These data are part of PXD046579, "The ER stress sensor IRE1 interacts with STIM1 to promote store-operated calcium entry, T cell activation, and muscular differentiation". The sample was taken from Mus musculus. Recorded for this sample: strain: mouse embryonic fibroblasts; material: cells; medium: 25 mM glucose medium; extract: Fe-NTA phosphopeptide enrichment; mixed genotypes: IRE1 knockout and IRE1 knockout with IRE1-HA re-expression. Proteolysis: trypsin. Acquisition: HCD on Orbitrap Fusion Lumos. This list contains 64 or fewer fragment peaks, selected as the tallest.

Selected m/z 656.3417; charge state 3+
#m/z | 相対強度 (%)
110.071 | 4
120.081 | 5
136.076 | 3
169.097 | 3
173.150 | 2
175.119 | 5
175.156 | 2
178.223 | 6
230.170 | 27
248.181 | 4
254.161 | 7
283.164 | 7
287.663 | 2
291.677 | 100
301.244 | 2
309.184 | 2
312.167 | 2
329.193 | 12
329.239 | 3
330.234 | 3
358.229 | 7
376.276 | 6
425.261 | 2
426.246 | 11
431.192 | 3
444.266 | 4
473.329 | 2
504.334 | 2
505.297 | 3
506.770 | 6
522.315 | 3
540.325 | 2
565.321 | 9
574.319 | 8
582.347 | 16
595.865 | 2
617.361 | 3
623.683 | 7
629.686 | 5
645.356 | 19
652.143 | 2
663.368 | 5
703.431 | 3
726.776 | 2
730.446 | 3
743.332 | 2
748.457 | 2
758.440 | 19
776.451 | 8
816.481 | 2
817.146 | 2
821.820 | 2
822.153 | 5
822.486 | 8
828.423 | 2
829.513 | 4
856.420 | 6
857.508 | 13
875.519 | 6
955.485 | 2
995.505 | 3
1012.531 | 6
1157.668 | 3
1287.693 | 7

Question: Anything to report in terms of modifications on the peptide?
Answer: Reportable modification: yes; a TMT 6/10/11-plex tag on the N-terminus and phosphorylation on S3.

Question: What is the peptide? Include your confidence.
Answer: {"[TMT6plex]-QFS[Phospho]ALVPAFDPRPGR": "99%"}

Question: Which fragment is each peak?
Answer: immonium F (120.081), internal PA (169.097), y(1) (175.119), tag ion (230.170), internal PR (254.161), y(5)-NH3²⁺ (283.164), y(5)²⁺ (291.677), y(3)-NH3 (312.167), y(3) (329.193), a(1) (330.234), b(1) (358.229), internal PAFD (431.192), b(2) (505.297), y(9)²⁺ (506.770), y(5)-NH3 (565.321), b(3)-H3PO4 (574.319), y(5) (582.347), parent-H3PO4³⁺ (623.683), b(4)-H3PO4 (645.356), b(4) (743.332), b(5)-H3PO4 (758.440), a(5) (828.423), b(5) (856.420), b(6)-H3PO4 (857.508), b(6) (955.485), y(9)-NH3 (995.505), y(9) (1012.531), b(10)-H3PO4 (1287.693)

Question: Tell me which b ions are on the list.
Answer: b1, b2, b4, b5 and b6.